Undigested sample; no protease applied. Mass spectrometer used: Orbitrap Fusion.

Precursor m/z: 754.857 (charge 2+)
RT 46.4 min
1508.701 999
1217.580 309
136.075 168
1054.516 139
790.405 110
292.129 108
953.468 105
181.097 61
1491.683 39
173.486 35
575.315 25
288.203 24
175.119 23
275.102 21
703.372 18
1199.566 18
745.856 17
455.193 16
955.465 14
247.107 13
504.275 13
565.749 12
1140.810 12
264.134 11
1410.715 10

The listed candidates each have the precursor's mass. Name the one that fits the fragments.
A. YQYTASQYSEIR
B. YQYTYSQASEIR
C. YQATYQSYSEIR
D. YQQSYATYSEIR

Candidate B: YQYTYSQASEIR. Ion types: b and y; matched: 8 for A, 11 for B, 5 for C and 5 for D.

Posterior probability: 99%
Identified fragments: 175.119 y1; 288.203 y2; 504.275 y4; 575.315 y5; 703.372 y6; 790.405 y7; 953.468 y8; 1054.516 y9; 1217.580 y10; 292.129 b2; 455.193 b3; 1199.566 y10-H2O; 275.102 b2-NH3; 264.134 a2; 745.856 prec-H2O++; 1508.701 prec; 136.075 immonium Y